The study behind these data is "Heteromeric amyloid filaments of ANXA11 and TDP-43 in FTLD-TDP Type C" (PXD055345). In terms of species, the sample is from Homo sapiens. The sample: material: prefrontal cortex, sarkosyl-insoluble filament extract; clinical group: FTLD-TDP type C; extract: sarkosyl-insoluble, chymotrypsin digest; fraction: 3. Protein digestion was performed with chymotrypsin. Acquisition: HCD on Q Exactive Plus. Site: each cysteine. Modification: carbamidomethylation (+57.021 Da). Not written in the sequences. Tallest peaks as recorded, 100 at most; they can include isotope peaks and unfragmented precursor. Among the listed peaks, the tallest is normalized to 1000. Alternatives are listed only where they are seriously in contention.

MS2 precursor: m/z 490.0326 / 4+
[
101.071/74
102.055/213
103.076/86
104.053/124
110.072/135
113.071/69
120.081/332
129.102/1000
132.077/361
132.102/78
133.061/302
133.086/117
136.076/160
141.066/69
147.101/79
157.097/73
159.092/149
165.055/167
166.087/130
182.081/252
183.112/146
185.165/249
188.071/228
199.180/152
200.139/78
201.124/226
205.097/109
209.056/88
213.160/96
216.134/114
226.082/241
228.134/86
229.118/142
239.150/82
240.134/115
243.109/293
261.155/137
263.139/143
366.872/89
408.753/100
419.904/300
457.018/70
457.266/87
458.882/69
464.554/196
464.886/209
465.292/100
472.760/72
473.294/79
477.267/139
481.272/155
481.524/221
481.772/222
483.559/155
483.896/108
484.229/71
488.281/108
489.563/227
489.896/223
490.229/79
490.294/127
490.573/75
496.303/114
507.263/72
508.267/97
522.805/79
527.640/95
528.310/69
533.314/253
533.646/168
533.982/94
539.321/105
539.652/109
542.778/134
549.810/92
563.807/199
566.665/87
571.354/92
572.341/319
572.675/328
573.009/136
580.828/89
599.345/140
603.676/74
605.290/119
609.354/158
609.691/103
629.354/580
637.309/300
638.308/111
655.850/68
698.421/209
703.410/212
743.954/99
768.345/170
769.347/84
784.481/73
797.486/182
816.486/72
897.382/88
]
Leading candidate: NQVESKVKDILSKVQKN
Estimated confidence: 0.99
Runners-up: nothing close
Modified residues: none
Theoretical neutral mass: 1956.1004 Da
Precursor error: +0.5 ppm
Backbone bonds with an ion: 10 of 16
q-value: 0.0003
Protein: Protein FAM98B (FAM98B, Q52LJ0)
Residues: 172-188
Observed mass: 1956.101 Da
Stretches of unproven order: N1-Q2, S5-K8, S12-K13, V14-Q15
Peak labels:
* 133.061 = y1
* 261.155 = y2
* 488.281 = y4
* 703.410 = y6
* 816.486 = y7
* 408.753 = y7 2+
* 465.292 = y8 2+
* 522.805 = y9 2+
* 743.954 = y13 2+
* 496.303 = y13 3+
* 539.321 = y14 3+
* 572.341 = y15 3+
* 243.109 = b2
* 457.266 = b8 2+
* 599.345 = y5-NH3
* 226.082 = b2-NH3
* 101.071 = Imm-Q
* 102.055 = Imm-E
* 539.652 = y14 3+ isotope
* 572.675 = y15 3+ isotope
* 573.009 = y15 3+ 2nd isotope